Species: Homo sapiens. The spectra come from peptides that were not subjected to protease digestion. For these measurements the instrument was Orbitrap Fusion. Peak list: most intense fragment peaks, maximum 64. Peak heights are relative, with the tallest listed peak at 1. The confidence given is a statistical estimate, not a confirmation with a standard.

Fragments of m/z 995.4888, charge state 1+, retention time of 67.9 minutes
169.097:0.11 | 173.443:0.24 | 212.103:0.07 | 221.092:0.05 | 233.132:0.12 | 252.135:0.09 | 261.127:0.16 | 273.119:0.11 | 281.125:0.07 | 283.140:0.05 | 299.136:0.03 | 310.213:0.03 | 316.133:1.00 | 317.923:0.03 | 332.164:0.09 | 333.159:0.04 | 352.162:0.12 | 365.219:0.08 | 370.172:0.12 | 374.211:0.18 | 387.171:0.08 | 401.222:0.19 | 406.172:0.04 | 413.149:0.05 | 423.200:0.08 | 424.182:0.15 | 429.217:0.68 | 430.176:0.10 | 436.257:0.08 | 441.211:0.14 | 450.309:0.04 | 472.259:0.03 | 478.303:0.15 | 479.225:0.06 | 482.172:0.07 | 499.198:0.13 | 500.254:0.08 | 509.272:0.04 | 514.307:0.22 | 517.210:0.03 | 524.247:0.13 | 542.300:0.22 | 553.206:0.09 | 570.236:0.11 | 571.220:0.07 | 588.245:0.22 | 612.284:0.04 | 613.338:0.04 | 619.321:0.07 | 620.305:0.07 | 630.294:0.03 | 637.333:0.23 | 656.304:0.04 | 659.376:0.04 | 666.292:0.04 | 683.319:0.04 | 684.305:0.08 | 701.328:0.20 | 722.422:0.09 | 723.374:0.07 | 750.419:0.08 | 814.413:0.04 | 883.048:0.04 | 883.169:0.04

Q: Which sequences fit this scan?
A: ASNPAM[Oxidation]LLY (confidence 0.99)

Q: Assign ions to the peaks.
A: b3 (273.12), int SNP-H2O (281.13), int NPA (283.14), int SNP (299.14), int PAM[Oxidation] (316.13), int AM[Oxidation]L (332.16), b4-H2O (352.16), b4 (370.17), int M[Oxidation]LL (374.21), b5-H2O (423.20), b5-NH3 (424.18), int PAM[Oxidation]L (429.22), int NPAM[Oxidation] (430.18), b5 (441.21), b6-CH4SO (524.25), int PAM[Oxidation]LL (542.30), b6-H2O (570.24), b6-NH3 (571.22), b6 (588.25), b7-CH4SO (637.33), y6-CH4SO (659.38), b7-H2O (683.32), b7-NH3 (684.31), b7 (701.33), y6 (723.37), b8-CH4SO (750.42), b8 (814.41)